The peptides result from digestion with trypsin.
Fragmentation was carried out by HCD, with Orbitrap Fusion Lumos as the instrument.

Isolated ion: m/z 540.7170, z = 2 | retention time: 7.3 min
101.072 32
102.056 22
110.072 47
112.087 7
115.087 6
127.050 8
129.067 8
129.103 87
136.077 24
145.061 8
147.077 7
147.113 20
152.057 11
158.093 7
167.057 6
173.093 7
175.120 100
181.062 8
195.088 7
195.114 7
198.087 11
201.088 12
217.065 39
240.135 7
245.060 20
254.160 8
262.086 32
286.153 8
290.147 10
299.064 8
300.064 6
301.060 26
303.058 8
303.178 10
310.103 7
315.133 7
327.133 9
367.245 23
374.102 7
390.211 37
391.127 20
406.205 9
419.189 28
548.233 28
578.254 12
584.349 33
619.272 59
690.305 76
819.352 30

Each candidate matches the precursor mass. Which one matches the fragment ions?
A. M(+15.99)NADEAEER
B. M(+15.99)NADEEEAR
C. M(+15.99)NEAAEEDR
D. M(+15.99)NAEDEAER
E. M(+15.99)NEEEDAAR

C, namely M(+15.99)NEAAEEDR.

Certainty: 0.99
Matched peaks:
175.120: y1
690.305: y6
619.272: y5
262.086: b2
819.352: y7
419.189: y3
548.233: y4
102.056: E immonium
391.127: b3
245.060: b2-NH3
201.088: int. EA
198.087: b2-CH4SO
290.147: y2
327.133: b3-CH4SO
173.093: int. EA-CO
374.102: b3-NH3
112.087: R-NH3 immonium
158.093: y1-NH3
315.133: int. NEA